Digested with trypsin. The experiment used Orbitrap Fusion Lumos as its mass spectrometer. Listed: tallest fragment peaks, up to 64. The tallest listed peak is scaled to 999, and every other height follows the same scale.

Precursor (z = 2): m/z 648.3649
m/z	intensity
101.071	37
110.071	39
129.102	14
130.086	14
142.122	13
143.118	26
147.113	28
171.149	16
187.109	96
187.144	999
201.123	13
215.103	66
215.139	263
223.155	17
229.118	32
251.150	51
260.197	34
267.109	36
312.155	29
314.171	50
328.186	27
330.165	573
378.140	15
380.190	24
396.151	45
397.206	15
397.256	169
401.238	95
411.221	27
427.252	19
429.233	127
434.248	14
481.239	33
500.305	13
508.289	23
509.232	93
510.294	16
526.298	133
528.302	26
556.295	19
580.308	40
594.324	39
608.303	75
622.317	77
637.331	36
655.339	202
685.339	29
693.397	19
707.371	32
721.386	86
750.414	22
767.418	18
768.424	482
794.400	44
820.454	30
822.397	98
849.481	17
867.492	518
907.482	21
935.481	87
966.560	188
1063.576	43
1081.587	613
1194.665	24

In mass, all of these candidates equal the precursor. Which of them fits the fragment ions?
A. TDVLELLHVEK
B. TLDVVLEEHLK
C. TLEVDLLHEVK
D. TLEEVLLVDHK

Answer B: TLDVVLEEHLK.

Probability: 99%
Matched peaks: 110.071 = imm H, 129.102 = y1-H2O, 130.086 = y1-NH3, 147.113 = y1, 187.109 = int(DV-CO), 187.144 = a2, 201.123 = int(LD-CO), 215.103 = int(DV), 215.139 = b2, 223.155 = int(HL-CO), 229.118 = int(LD), 251.150 = int(HL), 260.197 = y2, 267.109 = int(EH), 312.155 = b3-H2O, 314.171 = int(DVV), 328.186 = int(LDV), 330.165 = b3, 378.140 = int(EEH-H2O), 380.190 = int(EHL), 396.151 = int(EEH), 397.256 = y3, 401.238 = a4, 411.221 = b4-H2O, 427.252 = int(LDVV), 429.233 = b4, 434.248 = y7^2, 500.305 = a5, 508.289 = y4-H2O, 509.232 = int(LEEH), 510.294 = b5-H2O, 526.298 = y4, 528.302 = b5, 637.331 = y5-H2O, 655.339 = y5, 750.414 = y6-H2O, 768.424 = y6, 849.481 = y7-H2O, 867.492 = y7, 966.560 = y8, 1063.576 = y9-H2O, 1081.587 = y9, 1194.665 = y10